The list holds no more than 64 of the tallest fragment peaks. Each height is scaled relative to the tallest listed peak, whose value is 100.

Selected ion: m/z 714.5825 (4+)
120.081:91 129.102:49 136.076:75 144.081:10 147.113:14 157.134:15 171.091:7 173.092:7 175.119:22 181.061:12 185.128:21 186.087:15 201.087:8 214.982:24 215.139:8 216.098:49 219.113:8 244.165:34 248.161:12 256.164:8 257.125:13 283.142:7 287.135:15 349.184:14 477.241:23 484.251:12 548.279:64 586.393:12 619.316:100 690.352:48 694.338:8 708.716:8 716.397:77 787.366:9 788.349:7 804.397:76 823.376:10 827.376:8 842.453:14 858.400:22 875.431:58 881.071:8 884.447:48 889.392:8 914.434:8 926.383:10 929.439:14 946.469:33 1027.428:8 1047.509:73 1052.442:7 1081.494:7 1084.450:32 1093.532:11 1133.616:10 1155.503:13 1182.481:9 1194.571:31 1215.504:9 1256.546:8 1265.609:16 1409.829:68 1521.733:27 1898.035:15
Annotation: 136.076 = Imm-Y | 175.119 = y1 | 216.098 = b2 | 287.135 = b3 | 694.338 = y5 | 823.376 = y6 | 926.383 = y7 | 1027.428 = y8 | 1081.494 = b21 2+ | 1084.450 = y9 | 1155.503 = y10 | 1256.546 = y11
Rank 1: SQAETGEIKGHYLNATAGTCEEMMKR 0.90
Modified residues: none; Molecular formula: C117H191N35O42S3; Theoretical neutral mass: 2854.3048 Da; Intensity explained: 16%; Cleavages seen: 10 of 25; Neutral mass: 2854.301 Da

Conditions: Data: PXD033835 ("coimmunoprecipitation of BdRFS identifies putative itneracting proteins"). Sample organism: Brachypodium distachyon. Experimental condition: material: leaf; health: healthy; extract: co-immunoprecipitation eluate, in-gel trypsin digest. Peptides were produced with trypsin as the protease. Tandem mass spectra were obtained on Q Exactive HF. Note that fragments of known charge are reported as if singly charged.